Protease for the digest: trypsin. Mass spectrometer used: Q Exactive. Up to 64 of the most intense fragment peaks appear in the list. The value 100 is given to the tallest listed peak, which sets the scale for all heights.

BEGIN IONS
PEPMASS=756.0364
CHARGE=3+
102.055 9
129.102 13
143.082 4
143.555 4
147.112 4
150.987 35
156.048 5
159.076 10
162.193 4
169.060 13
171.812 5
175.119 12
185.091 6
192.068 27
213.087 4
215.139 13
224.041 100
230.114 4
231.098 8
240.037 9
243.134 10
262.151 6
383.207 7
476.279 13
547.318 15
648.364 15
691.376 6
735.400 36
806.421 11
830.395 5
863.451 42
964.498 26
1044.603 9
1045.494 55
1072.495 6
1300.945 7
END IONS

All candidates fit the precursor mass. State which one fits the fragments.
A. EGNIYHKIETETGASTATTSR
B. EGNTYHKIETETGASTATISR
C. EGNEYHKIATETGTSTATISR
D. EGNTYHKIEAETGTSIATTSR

B = EGNTYHKIETETGASTATISR.

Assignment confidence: 99%
Assignments:
m/z 102.06: a(1)
m/z 159.08: a(2)
m/z 169.06: b(2)-H2O
m/z 175.12: y(1)
m/z 230.11: int TGA
m/z 262.15: y(2)
m/z 476.28: y(4)
m/z 547.32: y(5)
m/z 648.36: y(6)
m/z 735.40: y(7)
m/z 806.42: y(8)
m/z 830.40: b(7)
m/z 863.45: y(9)
m/z 964.50: y(10)
m/z 1072.50: b(9)